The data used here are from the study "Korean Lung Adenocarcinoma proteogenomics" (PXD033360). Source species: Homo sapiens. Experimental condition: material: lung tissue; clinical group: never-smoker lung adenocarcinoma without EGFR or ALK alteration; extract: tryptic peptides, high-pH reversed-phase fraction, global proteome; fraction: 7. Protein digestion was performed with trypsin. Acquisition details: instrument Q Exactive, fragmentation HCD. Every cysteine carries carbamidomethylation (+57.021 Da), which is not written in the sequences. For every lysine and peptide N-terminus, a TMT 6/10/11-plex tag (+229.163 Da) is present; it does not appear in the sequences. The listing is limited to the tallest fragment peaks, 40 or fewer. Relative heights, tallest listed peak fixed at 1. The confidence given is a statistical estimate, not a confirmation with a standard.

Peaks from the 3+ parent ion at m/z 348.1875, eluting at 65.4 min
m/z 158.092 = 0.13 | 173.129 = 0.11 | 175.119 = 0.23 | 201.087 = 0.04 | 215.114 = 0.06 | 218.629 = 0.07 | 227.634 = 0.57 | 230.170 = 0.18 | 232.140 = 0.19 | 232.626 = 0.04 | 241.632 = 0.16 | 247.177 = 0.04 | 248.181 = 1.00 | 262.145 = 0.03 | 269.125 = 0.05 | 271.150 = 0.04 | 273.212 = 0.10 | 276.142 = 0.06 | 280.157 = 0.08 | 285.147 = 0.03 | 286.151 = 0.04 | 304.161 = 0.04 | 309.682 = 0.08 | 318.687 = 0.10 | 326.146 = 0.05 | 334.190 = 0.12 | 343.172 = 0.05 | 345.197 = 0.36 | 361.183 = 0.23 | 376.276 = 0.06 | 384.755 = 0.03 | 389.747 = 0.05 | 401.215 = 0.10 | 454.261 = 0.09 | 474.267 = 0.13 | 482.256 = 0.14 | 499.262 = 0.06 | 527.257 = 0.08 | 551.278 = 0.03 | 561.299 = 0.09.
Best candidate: DHSLEGR (99%)
PTMs: only the fixed ones; Elemental formula: C40[13C]4H72N13[15N]O15; Calculated mass: 1041.5406 Da; Error: +0.1 ppm; Matched intensity: 43%; Backbone bonds with an ion: 6 of 6; Protein: Glutaminyl-peptide cyclotransferase (QPCT, Q16769)
Fragment ions:
345.20  b1
175.12  y1
361.18  y3
232.14  y2
230.17  cleaved tag
241.63  b2 2+
482.26  b2
474.27  y4
158.09  y1-NH3
454.26  a2
561.30  y5
276.14  b3-H2O 2+
215.11  y2-NH3
343.17  y3-H2O
232.63  b2-H2O 2+
285.15  b3 2+
551.28  b3-H2O